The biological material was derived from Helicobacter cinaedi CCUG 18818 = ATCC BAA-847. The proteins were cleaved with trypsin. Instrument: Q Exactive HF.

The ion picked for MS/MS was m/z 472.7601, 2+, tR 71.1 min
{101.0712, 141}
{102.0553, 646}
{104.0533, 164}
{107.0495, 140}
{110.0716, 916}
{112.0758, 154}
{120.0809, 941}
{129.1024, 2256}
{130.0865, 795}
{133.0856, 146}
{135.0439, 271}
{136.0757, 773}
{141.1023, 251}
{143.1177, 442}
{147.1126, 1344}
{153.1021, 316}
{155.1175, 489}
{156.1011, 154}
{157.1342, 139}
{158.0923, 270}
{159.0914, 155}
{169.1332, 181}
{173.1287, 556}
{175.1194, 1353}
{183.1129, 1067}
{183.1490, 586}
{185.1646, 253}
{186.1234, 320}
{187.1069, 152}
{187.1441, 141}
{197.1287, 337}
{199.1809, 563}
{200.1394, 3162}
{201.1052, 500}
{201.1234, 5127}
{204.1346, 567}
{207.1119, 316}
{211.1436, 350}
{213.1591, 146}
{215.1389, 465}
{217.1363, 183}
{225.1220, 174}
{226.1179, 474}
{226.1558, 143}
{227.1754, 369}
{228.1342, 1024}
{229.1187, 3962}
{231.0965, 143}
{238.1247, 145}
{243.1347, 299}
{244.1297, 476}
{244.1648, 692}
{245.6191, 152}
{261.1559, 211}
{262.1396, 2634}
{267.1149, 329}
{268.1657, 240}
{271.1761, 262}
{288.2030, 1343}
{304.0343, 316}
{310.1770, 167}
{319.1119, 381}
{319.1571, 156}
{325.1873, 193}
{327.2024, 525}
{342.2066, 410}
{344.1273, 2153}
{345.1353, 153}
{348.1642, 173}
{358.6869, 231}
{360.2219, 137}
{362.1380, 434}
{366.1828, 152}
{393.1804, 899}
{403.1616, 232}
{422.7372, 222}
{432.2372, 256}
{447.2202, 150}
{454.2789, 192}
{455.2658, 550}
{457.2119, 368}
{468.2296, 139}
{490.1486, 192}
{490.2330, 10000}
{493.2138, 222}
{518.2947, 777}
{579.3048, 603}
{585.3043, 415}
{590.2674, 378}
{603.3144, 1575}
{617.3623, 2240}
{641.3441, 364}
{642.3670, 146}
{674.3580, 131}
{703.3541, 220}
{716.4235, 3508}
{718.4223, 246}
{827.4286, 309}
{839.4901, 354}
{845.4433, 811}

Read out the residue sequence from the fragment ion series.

The neutral mass is 943.506 Da for the 2+ precursor at m/z 472.7601.

y ions read from the C-terminal end; the starting point is water plus a proton (19.018):
y1 147.1126: +128.0948 = K
y2 262.1396: +115.0270 = D
y3 393.1804: +131.0408 = M
y4 490.2330: +97.0526 = P
y5 603.3144: +113.0814 = L/I
y7 845.4433: +242.1289 = a gap, perhaps E + L/I, or K + N
Last y ion to MH+: 99.07 = V

These singly charged ions give only part of the sequence: V[gap 242.1289]LPMDK. L stands for leucine or isoleucine, which have the same mass.

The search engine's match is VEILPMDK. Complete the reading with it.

242.1289 = EI (calculated 242.127)
Total: 943.505 Da calculated, 943.506 Da from the precursor.

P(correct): 99%
Ions assigned: 147.1126 -> y1+ +K; 262.1396 -> y2+ +D; 393.1804 -> y3+ +M; 490.2330 -> y4+ +P; 245.6191 -> y4++; 603.3144 -> y5+ +L; 845.4433 -> y7+ +EI; 229.1187 -> b2+ +VE; 129.1024 -> y1-H2O+; 130.0865 -> y1-NH3+; 244.1297 -> y2-H2O+; 585.3043 -> y5-H2O+; 827.4286 -> y7-H2O+; 201.1234 -> a2+; 183.1490 -> int LP-CO; 199.1809 -> int IL-CO; 211.1436 -> int LP; 215.1389 -> int EI-CO; 225.1220 -> int EI-H2O; 227.1754 -> int IL; 243.1347 -> int EI; 344.1273 -> int PMD; 455.2658 -> int ILPM; 457.2119 -> int LPMD; 102.0553 -> E immonium; 104.0533 -> M immonium